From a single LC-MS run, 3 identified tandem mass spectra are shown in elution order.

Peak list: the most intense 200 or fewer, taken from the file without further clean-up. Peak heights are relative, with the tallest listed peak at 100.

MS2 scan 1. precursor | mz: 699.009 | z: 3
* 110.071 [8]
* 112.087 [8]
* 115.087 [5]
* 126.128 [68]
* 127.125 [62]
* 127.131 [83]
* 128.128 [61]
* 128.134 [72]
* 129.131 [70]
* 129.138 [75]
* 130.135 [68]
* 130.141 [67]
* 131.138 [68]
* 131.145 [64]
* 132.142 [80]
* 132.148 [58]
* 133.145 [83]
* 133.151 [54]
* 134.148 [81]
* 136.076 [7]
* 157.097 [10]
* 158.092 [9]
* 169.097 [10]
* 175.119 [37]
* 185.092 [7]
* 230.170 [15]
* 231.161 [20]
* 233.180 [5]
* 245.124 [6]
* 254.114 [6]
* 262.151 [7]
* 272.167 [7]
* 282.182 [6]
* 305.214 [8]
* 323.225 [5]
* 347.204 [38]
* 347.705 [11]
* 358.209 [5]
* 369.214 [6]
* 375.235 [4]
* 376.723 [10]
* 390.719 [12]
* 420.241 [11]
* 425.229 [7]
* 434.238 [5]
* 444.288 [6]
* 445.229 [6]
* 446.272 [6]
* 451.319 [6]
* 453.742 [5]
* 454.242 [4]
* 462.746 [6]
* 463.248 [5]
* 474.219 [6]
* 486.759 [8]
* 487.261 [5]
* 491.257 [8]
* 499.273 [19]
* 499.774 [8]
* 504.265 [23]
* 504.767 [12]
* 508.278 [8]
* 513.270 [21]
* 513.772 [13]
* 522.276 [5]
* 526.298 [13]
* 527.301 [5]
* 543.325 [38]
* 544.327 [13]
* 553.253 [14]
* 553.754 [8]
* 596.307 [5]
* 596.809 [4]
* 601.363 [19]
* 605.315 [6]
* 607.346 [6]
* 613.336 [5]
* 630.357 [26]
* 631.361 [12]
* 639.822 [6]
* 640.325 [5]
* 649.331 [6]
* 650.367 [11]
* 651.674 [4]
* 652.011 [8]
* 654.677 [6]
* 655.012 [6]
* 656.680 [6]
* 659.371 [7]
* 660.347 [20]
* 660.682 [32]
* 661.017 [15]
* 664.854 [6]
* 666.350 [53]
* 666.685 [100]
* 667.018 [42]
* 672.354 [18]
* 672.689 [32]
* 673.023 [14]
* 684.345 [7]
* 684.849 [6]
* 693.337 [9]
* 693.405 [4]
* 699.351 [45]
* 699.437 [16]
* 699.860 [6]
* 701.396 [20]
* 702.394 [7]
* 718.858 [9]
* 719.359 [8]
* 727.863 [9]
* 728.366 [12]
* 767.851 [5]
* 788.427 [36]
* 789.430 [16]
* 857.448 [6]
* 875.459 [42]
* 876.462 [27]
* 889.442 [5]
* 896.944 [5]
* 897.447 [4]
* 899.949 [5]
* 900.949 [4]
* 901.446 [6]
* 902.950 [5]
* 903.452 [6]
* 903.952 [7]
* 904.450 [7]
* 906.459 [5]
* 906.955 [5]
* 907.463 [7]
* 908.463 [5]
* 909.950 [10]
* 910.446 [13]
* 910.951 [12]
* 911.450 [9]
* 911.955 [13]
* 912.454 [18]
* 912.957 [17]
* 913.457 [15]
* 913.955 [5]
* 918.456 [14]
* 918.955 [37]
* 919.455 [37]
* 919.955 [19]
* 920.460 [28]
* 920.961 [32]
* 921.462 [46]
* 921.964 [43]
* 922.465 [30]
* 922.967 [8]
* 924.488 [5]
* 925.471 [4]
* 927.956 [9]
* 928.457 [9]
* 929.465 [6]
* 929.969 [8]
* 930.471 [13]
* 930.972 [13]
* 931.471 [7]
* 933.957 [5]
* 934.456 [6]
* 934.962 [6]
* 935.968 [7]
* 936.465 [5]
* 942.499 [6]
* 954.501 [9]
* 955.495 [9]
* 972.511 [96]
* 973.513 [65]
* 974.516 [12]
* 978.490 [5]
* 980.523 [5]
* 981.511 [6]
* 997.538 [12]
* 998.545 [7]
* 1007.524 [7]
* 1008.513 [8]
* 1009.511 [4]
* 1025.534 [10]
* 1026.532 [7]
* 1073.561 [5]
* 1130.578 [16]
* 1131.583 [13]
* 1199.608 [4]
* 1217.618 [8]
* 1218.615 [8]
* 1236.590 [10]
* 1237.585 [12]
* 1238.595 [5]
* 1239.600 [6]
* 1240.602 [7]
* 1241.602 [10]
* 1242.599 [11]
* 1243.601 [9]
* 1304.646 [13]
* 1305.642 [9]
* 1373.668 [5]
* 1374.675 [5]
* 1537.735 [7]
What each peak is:
y1+: 175.119
y2+: 262.151
y3+: 375.235
y4+: 446.272
y5+: 543.325
y5++: 272.167
y6+: 630.357
y7+: 701.396
y8+: 788.427
y9+: 875.459
y10+: 972.511
y10++: 486.759
y11+: 1073.561
y12+: 1130.578
y13+: 1217.618
y14+: 1304.646
b1++: 231.161
y1-NH3+: 158.092
y2-NH3+: 245.124
y3-NH3+: 358.209
y5-NH3+: 526.298
y6-NH3+: 613.336
y9-H2O+: 857.448
y10-H2O+: 954.501
y13-H2O+: 1199.608
y15-H3PO4+: 1373.668
b3-H3PO4+: 693.405
b3-H3PO4++: 347.204
b4-H3PO4++: 390.719
b5-H3PO4++: 434.238
b5-H2O++: 474.219
b6-H3PO4+: 924.488
b6-H3PO4++: 462.746
b7-H3PO4+: 1025.534
b7-H3PO4++: 513.270
b7-H2O++: 553.253
b9-H3PO4++: 605.315
b11-H3PO4++: 684.345
b12-H3PO4++: 727.863
b12-H2O++: 767.851
precursor-H3PO4+++: 666.350
precursor-NH3+++: 693.337
PS-CO internal: 157.097
PA internal: 169.097
PS internal: 185.092
PAL internal: 282.182
SPAL internal: 369.214
R-NH3 immonium: 112.087
Y immonium: 136.076
whole tag: 305.214
tag reporter: 126.128
tag reporter: 127.125
tag reporter: 127.131
tag reporter: 128.128
tag reporter: 128.134
tag reporter: 129.131
tag reporter: 129.138
tag reporter: 130.135
tag reporter: 130.141
tag reporter: 131.138
tag reporter: 131.145
tag reporter: 132.142
tag reporter: 132.148
tag reporter: 133.145
tag reporter: 133.151
tag reporter: 134.148
b3-H3PO4++ isotope: 347.705
b6-H3PO4++ isotope: 463.248
y10++ isotope: 487.261
b7-H3PO4++ isotope: 513.772
y5-NH3+ isotope: 527.301
y5+ isotope: 544.327
b7-H2O++ isotope: 553.754
y6+ isotope: 631.361
precursor-H3PO4+++ isotope: 666.685
precursor-H3PO4+++ 2nd isotope: 667.018
b11-H3PO4++ isotope: 684.849
y7+ isotope: 702.394
b12-H3PO4++ isotope: 728.366
y8+ isotope: 789.430
y9+ isotope: 876.462
y10+ isotope: 973.513
y10+ 2nd isotope: 974.516
b7-H3PO4+ isotope: 1026.532
y12+ isotope: 1131.583
y13+ isotope: 1218.615
y14+ isotope: 1305.642
y15-H3PO4+ isotope: 1374.675
Candidates, best first:
1. [TMTpro]-RYS[Phospho]SSGTPSSASPALSR 0.98
Calculated monoisotopic mass: 2094.0068 Da
Cleavages seen: 15 of 16
Neutral mass: 2094.005 Da

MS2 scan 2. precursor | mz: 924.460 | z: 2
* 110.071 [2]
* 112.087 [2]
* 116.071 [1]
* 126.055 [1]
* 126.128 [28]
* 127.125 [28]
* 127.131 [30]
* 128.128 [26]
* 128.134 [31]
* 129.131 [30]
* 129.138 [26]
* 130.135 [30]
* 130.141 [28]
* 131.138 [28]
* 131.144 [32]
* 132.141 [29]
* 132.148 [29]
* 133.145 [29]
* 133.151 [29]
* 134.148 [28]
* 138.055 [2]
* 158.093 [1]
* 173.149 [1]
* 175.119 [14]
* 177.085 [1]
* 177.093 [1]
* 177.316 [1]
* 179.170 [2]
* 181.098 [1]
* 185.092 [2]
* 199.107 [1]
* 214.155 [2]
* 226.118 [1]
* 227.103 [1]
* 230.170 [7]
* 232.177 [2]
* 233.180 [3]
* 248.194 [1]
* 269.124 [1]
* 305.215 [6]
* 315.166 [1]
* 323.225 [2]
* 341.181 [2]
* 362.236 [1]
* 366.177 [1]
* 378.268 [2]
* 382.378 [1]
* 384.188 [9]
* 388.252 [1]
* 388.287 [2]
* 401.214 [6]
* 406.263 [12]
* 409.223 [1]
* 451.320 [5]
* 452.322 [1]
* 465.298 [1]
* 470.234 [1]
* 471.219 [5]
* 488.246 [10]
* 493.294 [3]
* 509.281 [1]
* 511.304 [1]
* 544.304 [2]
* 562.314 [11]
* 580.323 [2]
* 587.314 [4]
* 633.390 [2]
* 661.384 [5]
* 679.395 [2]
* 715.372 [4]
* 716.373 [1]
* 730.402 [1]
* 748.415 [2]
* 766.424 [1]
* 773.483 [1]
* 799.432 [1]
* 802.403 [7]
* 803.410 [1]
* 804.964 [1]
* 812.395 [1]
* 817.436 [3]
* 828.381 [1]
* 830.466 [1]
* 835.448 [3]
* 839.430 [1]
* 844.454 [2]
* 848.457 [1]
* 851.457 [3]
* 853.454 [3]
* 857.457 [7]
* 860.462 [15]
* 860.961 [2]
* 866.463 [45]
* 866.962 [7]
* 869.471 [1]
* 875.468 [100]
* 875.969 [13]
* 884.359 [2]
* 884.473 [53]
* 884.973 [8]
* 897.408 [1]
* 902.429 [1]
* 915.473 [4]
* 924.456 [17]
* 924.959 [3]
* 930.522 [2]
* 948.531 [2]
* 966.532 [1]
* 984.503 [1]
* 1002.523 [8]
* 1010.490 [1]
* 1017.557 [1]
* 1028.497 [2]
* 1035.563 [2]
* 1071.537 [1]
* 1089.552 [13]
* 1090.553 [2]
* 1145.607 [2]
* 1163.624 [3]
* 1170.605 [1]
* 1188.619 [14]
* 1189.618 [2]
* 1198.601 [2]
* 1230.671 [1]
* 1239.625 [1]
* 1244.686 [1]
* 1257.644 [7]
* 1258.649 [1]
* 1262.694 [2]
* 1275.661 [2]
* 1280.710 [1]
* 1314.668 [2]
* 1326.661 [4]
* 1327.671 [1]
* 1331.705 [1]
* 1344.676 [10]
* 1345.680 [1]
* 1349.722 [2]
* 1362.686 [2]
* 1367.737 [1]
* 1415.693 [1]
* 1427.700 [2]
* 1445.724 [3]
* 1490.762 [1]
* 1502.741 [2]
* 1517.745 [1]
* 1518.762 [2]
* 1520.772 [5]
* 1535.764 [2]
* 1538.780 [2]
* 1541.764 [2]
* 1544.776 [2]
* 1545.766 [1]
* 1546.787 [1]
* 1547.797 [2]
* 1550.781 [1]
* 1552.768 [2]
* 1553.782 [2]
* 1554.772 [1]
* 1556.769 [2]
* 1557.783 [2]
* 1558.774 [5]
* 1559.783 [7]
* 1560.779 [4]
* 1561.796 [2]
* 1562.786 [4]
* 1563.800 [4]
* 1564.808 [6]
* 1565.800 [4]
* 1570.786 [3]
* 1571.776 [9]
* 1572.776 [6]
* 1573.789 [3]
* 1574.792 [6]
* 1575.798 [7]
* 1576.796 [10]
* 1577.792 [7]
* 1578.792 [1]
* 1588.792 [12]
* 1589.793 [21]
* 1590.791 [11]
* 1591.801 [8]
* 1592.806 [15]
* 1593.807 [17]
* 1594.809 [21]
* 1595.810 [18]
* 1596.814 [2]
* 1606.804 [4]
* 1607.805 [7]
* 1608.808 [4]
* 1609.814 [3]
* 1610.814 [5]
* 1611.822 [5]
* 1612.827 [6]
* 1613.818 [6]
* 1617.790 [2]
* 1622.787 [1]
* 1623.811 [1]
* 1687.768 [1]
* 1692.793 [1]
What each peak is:
y1+: 175.119
y3+: 401.214
y4+: 488.246
y5+: 587.314
y6+: 715.372
y7+: 802.403
y9+: 1002.523
y10+: 1089.552
y11+: 1188.619
b1+: 406.263
b2+: 493.294
y1-NH3+: 158.093
y3-NH3+: 384.188
y4-H2O+: 470.234
y4-NH3+: 471.219
y9-H2O+: 984.503
y10-H2O+: 1071.537
y11-H2O+: 1170.605
y12-H3PO4+: 1257.644
y13-H3PO4+: 1344.676
b3-H3PO4+: 562.314
b4-H3PO4+: 661.384
b5-H3PO4+: 748.415
b5-H2O+: 828.381
b6-H3PO4+: 835.448
b7-H3PO4+: 948.531
b7-H2O+: 1028.497
b8-H3PO4+: 1035.563
b9-H3PO4+: 1163.624
b10-H3PO4+: 1262.694
b11-H3PO4+: 1349.722
a1+: 378.268
a2+: 465.298
precursor-H3PO4++: 875.468
precursor++: 924.456
SP internal: 185.092
PE-CO internal: 199.107
PE internal: 227.103
SQV internal: 315.166
R-NH3 immonium: 112.087
whole tag: 305.215
tag reporter: 126.128
tag reporter: 127.125
tag reporter: 127.131
tag reporter: 128.128
tag reporter: 128.134
tag reporter: 129.131
tag reporter: 129.138
tag reporter: 130.135
tag reporter: 130.141
tag reporter: 131.138
tag reporter: 131.144
tag reporter: 132.141
tag reporter: 132.148
tag reporter: 133.145
tag reporter: 133.151
tag reporter: 134.148
y6+ isotope: 716.373
y7+ isotope: 803.410
precursor-H3PO4++ isotope: 875.969
precursor++ isotope: 924.959
y10+ isotope: 1090.553
y11+ isotope: 1189.618
y12-H3PO4+ isotope: 1258.649
y13-H3PO4+ isotope: 1345.680
Candidates, best first:
1. [TMTpro]-TSS[Phospho]VSSISQVSPER 0.95
Calculated monoisotopic mass: 1846.8998 Da
Cleavages seen: 11 of 13
Neutral mass: 1846.905 Da

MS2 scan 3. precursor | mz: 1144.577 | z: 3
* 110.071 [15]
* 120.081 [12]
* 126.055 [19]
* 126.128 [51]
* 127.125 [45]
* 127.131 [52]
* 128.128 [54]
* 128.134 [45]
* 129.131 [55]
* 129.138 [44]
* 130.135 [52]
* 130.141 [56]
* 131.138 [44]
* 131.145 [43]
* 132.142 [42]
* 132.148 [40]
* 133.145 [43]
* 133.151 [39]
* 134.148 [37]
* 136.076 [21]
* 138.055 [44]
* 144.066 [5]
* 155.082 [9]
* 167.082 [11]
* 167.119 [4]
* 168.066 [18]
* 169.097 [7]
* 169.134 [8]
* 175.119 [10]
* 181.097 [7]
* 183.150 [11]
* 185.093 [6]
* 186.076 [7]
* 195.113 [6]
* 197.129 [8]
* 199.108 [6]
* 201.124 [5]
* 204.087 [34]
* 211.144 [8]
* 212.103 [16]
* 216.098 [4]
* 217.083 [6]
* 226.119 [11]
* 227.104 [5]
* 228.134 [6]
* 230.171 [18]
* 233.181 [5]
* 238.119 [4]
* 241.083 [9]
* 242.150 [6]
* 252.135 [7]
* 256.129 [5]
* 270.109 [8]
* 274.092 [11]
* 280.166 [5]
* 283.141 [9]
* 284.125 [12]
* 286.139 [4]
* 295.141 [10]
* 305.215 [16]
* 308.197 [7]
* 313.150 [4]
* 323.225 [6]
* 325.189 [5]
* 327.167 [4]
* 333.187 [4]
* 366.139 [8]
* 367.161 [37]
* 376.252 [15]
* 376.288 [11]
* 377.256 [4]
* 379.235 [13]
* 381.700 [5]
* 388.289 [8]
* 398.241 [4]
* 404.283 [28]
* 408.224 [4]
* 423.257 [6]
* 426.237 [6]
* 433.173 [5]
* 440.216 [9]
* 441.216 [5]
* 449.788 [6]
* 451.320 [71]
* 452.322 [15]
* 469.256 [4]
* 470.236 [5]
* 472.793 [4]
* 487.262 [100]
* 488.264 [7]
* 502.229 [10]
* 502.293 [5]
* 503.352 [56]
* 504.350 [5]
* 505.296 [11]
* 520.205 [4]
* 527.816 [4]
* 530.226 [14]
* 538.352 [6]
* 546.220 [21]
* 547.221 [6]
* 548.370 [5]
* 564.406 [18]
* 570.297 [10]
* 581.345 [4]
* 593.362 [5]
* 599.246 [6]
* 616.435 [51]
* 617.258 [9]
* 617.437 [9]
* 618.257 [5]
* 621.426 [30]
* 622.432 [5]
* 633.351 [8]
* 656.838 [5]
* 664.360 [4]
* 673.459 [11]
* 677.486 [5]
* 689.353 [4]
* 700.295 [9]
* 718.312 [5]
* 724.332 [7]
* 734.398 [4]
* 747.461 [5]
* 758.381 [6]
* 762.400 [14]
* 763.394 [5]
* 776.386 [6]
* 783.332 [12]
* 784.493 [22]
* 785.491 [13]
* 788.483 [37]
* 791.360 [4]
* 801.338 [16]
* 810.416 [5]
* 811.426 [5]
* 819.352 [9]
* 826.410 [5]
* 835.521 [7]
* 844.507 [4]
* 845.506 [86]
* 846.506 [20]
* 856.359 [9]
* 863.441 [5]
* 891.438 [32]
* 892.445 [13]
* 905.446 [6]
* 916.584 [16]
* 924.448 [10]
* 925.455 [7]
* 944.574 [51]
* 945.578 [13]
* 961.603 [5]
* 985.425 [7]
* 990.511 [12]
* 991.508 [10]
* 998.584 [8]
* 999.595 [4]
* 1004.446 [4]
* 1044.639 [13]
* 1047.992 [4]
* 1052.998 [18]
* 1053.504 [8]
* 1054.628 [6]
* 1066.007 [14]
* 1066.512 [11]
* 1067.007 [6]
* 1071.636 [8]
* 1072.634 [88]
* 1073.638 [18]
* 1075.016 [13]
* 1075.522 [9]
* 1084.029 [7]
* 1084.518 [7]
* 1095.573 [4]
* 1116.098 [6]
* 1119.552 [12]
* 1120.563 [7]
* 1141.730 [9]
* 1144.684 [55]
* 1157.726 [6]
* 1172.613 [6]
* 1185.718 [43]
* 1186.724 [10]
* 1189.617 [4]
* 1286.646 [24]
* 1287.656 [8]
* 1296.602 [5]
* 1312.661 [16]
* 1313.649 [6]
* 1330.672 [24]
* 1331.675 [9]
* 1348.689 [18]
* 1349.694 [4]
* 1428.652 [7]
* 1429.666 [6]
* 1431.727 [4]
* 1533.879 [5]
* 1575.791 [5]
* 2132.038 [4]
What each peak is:
y1+: 175.119
y3+: 333.187
y5+: 487.262
y8+: 856.359
y14+: 1428.652
b1+: 404.283
b2+: 503.352
b3+: 616.435
b4+: 673.459
b5+: 788.483
b6+: 845.506
b7+: 944.574
b8+: 1072.634
b9+: 1185.718
y5-H2O+: 469.256
y5-NH3+: 470.236
y6-H3PO4+: 570.297
y8-H3PO4+: 758.381
y9-H3PO4+: 905.446
y14-H3PO4+: 1330.672
y15-H3PO4+: 1431.727
y22-H3PO4++: 1075.016
b8-H2O+: 1054.628
a1+: 376.288
a7+: 916.584
a8+: 1044.639
a9+: 1157.726
PG internal: 155.082
PP-CO internal: 167.119
TP-H2O internal: 181.097
LP-CO internal: 183.150
PP internal: 195.113
TP internal: 199.108
LP internal: 211.144
PGG internal: 212.103
GGT internal: 216.098
VQ internal: 228.134
TPG-H2O internal: 238.119
QL internal: 242.150
PPG internal: 252.135
TPG internal: 256.129
PGD internal: 270.109
LGD internal: 286.139
LPP internal: 308.197
TPGG internal: 313.150
PPGD internal: 367.161
GVQL internal: 398.241
PGGTL internal: 426.237
PGDY internal: 433.173
PGDYS internal: 520.205
PPGDY internal: 530.226
PPGDYS internal: 617.258
F immonium: 120.081
Y immonium: 136.076
whole tag: 305.215
tag reporter: 126.128
tag reporter: 127.125
tag reporter: 127.131
tag reporter: 128.128
tag reporter: 128.134
tag reporter: 129.131
tag reporter: 129.138
tag reporter: 130.135
tag reporter: 130.141
tag reporter: 131.138
tag reporter: 131.145
tag reporter: 132.142
tag reporter: 132.148
tag reporter: 133.145
tag reporter: 133.151
tag reporter: 134.148
y5+ isotope: 488.264
b2+ isotope: 504.350
b3+ isotope: 617.437
PPGDYS internal isotope: 618.257
b6+ isotope: 846.506
b7+ isotope: 945.578
b8+ isotope: 1073.638
y22-H3PO4++ isotope: 1075.522
b9+ isotope: 1186.724
y14-H3PO4+ isotope: 1331.675
y14+ isotope: 1429.666
Candidates, best first:
1. [TMTpro]-VVLGDGVQLPPGDYSTTPGGTLFSTT[Phospho]PGGTR 0.90
Calculated monoisotopic mass: 3430.6982 Da
Cleavages seen: 14 of 30
Neutral mass: 3430.709 Da

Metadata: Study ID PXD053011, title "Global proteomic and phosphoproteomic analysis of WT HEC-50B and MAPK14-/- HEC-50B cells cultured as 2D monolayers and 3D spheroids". The sample was obtained from Homo sapiens. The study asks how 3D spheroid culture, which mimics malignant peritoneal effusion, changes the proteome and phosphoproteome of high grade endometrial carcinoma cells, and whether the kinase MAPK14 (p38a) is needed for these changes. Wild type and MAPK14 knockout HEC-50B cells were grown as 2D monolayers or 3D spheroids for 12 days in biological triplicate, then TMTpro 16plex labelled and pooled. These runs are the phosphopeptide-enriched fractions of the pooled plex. Recorded for this sample: strain: HEC-50B; material: cells; time: 12 days culture; extract: phosphopeptides (Fe-NTA enrichment); mixed conditions: wild type and MAPK14 knockout, 2D monolayer and 3D spheroid; fraction: 2. The digest was prepared with trypsin. Fragmentation: HCD; instrument: Orbitrap Exploris 480.